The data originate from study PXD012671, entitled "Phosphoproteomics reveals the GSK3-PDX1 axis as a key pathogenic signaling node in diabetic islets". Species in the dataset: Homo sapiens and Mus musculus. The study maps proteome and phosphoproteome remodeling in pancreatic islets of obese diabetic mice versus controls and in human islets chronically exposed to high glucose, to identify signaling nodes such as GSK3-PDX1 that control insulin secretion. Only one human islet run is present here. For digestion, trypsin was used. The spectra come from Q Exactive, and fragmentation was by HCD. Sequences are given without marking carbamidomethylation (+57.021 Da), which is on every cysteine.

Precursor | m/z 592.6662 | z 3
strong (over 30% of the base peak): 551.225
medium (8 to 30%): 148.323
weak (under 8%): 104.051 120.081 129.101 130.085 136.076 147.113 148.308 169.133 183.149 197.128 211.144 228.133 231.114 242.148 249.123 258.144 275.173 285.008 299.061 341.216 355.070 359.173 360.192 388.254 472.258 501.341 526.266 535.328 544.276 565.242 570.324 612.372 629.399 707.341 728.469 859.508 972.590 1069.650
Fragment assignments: 859.51 y7, 136.08 Imm-Y, 728.47 y6, 120.08 Imm-F, 360.19 internal-PVY, 707.34 b6, 249.12 a2, 501.34 y4, 629.40 y5, 147.11 y1, 258.14 y2-NH3, 275.17 y2, 526.27 b5-H2O, 1069.65 y9, 472.26 internal-IMVQ, 359.17 internal-MVQ, 612.37 y5-NH3, 388.25 y3, 544.28 b5, 104.05 Imm-M, 130.09 y1-NH3, 535.33 y9(2+), 972.59 y8, 341.22 internal-VQL
Rank 1: EFAPVYPIMVQLLQK
Confidence: 0.99
Matched intensity: 29% | Cleavages seen: 10 of 14 | Order not shown by the fragments: E1-V5